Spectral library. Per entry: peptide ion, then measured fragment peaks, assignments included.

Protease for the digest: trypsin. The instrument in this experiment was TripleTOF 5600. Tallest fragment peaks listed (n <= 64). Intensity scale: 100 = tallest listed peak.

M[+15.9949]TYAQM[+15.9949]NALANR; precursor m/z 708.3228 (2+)
136.075	2 <Y immonium>,
157.097	1,
175.120	1 <y1>,
203.091	1,
221.098	3 <a2>,
231.076	1 <b2-H2O>,
247.105	1,
249.093	7 <b2>,
276.105	1,
289.164	3 <y2>,
302.124	2,
330.142	1,
348.154	1 <b3-CH4SO>,
360.196	6 <y3>,
363.152	1,
368.125	3,
380.158	1,
412.142	3,
412.164	5 <b3>,
444.151	1,
461.172	1,
465.188	1 <b4-H2O>,
467.227	1 <y8^2>,
473.286	6 <y4>,
483.197	2 <b4>,
502.219	1,
544.319	2 <y5>,
584.287	2 <y10^2>,
641.334	2 <y6-NH3>,
658.336	2,
658.366	6 <y6>,
658.405	2,
667.312	1,
690.321	2,
741.406	4 <y7-CH4SO>,
758.280	1 <b6>,
805.396	9 <y7>,
852.445	2,
869.412	1,
869.453	5 <y8-CH4SO>,
869.477	5,
879.358	1,
901.508	1,
915.436	1,
916.432	2 <y8-NH3>,
933.421	4,
933.474	5 <y8>,
940.465	3,
940.514	10 <y9-CH4SO>,
1004.477	4 <y9>,
1004.525	3,
1005.505	3,
1032.515	1,
1056.444	2 <b9>,
1103.551	4 <y10-CH4SO>,
1110.447	1 <b10-NH3>,
1127.501	1 <b10>,
1151.514	1,
1167.491	1,
1167.574	7 <y10>,
1351.636	4,
1397.625	9,
1415.633	100 <prec>,
1415.697	13
Confidence: very strong, 99%

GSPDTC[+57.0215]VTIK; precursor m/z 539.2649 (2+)
110.072	6,
117.068	4 <a2>,
129.102	3 <y1-H2O>,
130.086	3 <y1-NH3>,
133.043	3 <C(cam) immonium>,
145.058	3 <b2>,
147.111	3 <y1>,
175.119	3,
185.095	4 <internal SP>,
213.075	3,
213.092	11,
232.108	4,
244.081	3,
260.198	6 <y2>,
262.084	4 <internal TC[+57.0215]>,
270.143	4,
283.054	3,
287.120	3,
296.123	3,
298.123	3,
314.119	5,
314.142	9,
343.147	5 <internal TC[+57.0215]V-H2O>,
359.092	6,
361.150	6 <internal TC[+57.0215]V>,
361.247	7 <y3>,
377.114	5 <internal DTC[+57.0215]>,
383.198	4,
385.170	3,
426.201	3,
444.185	4,
452.245	4,
458.230	6 <y8-H2O^2>,
460.306	4 <y4>,
467.238	100 <y8^2>,
474.165	4 <internal PDTC[+57.0215]>,
521.259	3,
522.274	3,
530.246	4 <prec-H2O^2>,
545.235	3,
559.223	5,
561.291	3,
562.312	5,
577.233	4,
620.339	6 <y5>,
620.356	3,
621.321	3,
656.263	6,
656.294	4,
676.350	5,
721.359	7,
721.394	25 <y6>,
746.375	8,
787.366	3,
789.404	4,
818.426	4 <y7-H2O>,
836.390	8,
836.420	28 <y7>,
877.401	4,
877.414	4,
933.459	13,
933.481	10 <y8>,
933.502	7,
1059.531	8
Confidence: very strong, 99%

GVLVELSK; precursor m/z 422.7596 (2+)
120.083	8,
129.102	86 <a2>,
130.086	6 <y1-NH3>,
147.115	10 <y1>,
157.098	22 <b2>,
185.165	34 <internal VL-CO>,
201.127	13 <internal LS>,
202.111	17,
213.160	19 <internal VL>,
215.141	8 <internal EL-CO>,
216.118	6,
216.139	8 <y2-H2O>,
229.121	13 <internal VE>,
234.145	41 <y2>,
243.138	6 <internal EL>,
259.076	6,
270.184	9 <b3>,
284.681	8,
285.183	8,
312.155	7,
314.209	4,
324.199	6 <internal LVE-H2O>,
342.204	28 <internal LVE>,
344.719	13 <y6^2>,
347.231	22 <y3>,
351.217	6,
411.227	5,
432.246	4,
457.224	5,
458.245	6,
458.265	12 <y4-H2O>,
458.312	7,
476.272	47 <y4>,
488.310	4,
502.329	3,
542.307	7,
557.334	7 <y5-H2O>,
568.355	3,
575.340	61 <y5>,
576.359	3,
585.304	4,
585.384	7,
616.381	7,
631.347	6,
685.391	5,
688.403	27,
688.427	100 <y6>,
716.410	9,
730.411	2,
826.494	5,
850.541	19
Confidence: very strong, 99%

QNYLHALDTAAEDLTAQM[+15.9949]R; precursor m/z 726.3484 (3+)
201.086	10 <internal AE>,
316.112	13 <internal AED>,
322.155	15 <y2>,
386.215	12 <y3-CH4SO>,
450.207	26 <y3>,
450.224	20,
457.253	23 <y4-CH4SO>,
501.254	12 <b4-H2O>,
521.247	70 <y4>,
555.771	11 <b10-NH3^2>,
558.299	39 <y5-CH4SO>,
558.317	24,
591.285	10 <b11-NH3^2>,
622.279	25,
622.300	100 <y5>,
622.322	17,
639.285	10 <b5-NH3>,
671.386	19 <y6-CH4SO>,
710.316	10 <b6-NH3>,
720.346	26 <prec-H2O^3>,
735.376	19 <y6>,
735.398	18,
757.416	12,
778.393	12 <b14^2>,
786.401	24,
786.431	19,
820.394	11 <b15-NH3^2>,
823.397	10 <b7-NH3>,
823.424	11,
850.387	20,
850.417	55 <y7>,
897.443	10,
915.456	10 <y8-CH4SO>,
937.463	23 <b8-H2O>,
938.433	10 <b8-NH3>,
955.467	16 <b8>,
961.442	13 <y8-H2O>,
979.455	24 <y8>,
979.482	17,
986.500	10 <y9-CH4SO>,
1020.497	19,
1021.471	16,
1038.480	12,
1038.517	18 <b9-H2O>,
1039.492	14 <b9-NH3>,
1050.485	21 <y9>,
1056.510	14 <b9>,
1099.549	10 <a10>,
1109.545	10 <b10-H2O>,
1127.517	10,
1127.567	16 <b10>,
1181.556	12 <b11-NH3>,
1198.591	31 <b11>,
1327.641	26 <b12>,
1424.647	16 <b13-H2O>,
1425.634	11 <b13-NH3>,
1442.657	26 <b13>,
1442.702	14,
1452.727	11,
1537.733	19 <b14-H2O>,
1555.732	20 <b14>,
1656.805	31 <b15>,
1727.821	11 <b16>,
2140.998	14
Confidence: very strong, 99%

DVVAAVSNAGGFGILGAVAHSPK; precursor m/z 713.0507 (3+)
120.081	5 <F immonium>,
171.110	7 <internal VA>,
187.105	23 <a2>,
215.101	45 <b2>,
242.146	17 <internal VAA>,
269.144	9,
276.132	7,
277.125	9,
288.134	7,
289.136	7,
296.134	8 <internal AHS>,
314.171	65 <b3>,
331.197	11 <y3>,
341.220	6 <internal VVAA>,
357.178	15,
385.205	41 <b4>,
391.233	6,
420.219	8,
428.255	12 <a5>,
438.233	8 <b5-H2O>,
456.246	49 <b5>,
468.256	15 <y4>,
521.281	7 <y5-H2O>,
523.256	8,
539.302	9 <y5>,
548.284	12,
555.315	33 <b6>,
574.227	6,
613.336	7,
636.349	7,
687.301	6,
766.394	6,
766.419	23 <y8>,
766.437	19,
782.910	12 <y17-H2O^2>,
861.488	6 <y9-H2O>,
876.963	27 <y19^2>,
877.006	9,
877.466	35 <y19^2+i>,
879.497	27 <y9>,
912.487	57 <y20^2>,
913.007	18,
962.002	7,
962.025	10 <y21^2>,
962.521	14 <y21^2+i>,
992.586	10 <y10>,
1049.583	9,
1049.612	17 <y11>,
1067.557	6,
1196.666	12 <y12>,
1253.707	8 <y13>,
1310.686	13,
1310.701	16 <y14>,
1310.747	14,
1310.754	8,
1381.757	14 <y15>,
1381.766	9,
1495.816	31 <y16>,
1582.831	100 <y17>,
1681.885	53 <y18>,
1681.931	29,
1805.956	7 <y20-H2O>,
1923.028	35 <y21>,
1923.087	18
Confidence: very strong, 99%